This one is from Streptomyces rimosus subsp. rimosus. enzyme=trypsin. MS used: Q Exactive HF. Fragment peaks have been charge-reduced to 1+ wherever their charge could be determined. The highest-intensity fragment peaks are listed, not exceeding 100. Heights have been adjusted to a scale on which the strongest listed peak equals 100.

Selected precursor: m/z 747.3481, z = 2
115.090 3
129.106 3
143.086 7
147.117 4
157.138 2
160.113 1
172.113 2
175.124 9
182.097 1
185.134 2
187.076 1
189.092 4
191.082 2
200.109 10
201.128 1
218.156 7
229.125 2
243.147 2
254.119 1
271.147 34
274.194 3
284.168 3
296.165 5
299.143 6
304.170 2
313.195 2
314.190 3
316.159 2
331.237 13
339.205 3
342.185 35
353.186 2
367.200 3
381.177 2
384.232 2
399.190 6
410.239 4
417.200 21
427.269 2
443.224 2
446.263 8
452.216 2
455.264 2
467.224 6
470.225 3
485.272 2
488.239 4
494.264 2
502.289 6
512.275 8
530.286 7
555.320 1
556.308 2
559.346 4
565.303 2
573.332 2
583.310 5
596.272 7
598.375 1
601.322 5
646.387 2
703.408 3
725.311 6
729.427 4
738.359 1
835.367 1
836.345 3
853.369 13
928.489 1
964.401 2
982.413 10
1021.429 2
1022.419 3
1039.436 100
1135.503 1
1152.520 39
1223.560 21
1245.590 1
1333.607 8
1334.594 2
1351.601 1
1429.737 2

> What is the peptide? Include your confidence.
- AAQAIGEQEEYER: 99%

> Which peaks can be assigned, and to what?
- y3, 467.224
- y4, 596.272
- y5, 725.311
- y6, 853.369
- y7, 982.413
- y8, 1039.436
- y9, 1152.520
- y10, 1223.560
- y11, 1351.601
- b5, 455.264
- b6, 512.275
- y6-H2O, 835.367
- y6-NH3, 836.345
- y7-H2O, 964.401
- y8-H2O, 1021.429
- y8-NH3, 1022.419
- y9-NH3, 1135.503
- y11-H2O, 1333.607
- y11-NH3, 1334.594
- a3, 243.147
- a5, 427.269